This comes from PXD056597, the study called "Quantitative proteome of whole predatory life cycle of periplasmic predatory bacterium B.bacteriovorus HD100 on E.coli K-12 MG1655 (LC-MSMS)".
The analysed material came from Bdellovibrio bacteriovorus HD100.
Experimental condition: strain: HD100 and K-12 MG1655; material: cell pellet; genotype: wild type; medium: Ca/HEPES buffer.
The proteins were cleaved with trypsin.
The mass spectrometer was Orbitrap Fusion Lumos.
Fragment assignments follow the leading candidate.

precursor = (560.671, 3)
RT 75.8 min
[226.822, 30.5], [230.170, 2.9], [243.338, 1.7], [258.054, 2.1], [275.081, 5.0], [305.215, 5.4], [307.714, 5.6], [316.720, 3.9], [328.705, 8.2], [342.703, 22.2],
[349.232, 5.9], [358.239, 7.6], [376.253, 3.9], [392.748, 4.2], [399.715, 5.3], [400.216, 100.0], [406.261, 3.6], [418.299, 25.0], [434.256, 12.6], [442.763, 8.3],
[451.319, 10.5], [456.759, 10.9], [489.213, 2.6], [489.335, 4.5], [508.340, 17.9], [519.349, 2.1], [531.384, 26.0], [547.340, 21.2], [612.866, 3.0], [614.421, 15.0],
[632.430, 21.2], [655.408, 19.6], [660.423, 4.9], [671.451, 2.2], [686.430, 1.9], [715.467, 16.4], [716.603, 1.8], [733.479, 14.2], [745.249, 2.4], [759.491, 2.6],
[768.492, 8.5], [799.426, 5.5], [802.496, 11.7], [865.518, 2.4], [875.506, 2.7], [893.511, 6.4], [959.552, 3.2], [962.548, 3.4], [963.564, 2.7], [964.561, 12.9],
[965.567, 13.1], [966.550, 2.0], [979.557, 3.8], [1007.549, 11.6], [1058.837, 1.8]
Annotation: 451.319 y1 +K(+304.21), 508.340 y2 +G, 655.408 y3 +F, 768.492 y4 +L, 434.256 b1 +(+304.21)-E, 547.340 b2 +I, 342.703 b3^2 +H, 799.426 b4 +D, 400.216 b4^2, 456.759 b5^2 +I, 406.261 a1, 519.349 a2, 305.215 tag ion
Call: (+304.21)-EIHDILFGK(+304.21) (0.99)
Calculated monoisotopic mass: 1678.9903 Da
Matched intensity: 43%
Bond coverage: 8 of 8
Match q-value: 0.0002
Protein's organism: Bdellovibrio bacteriovorus
Residues whose order the peaks leave open: none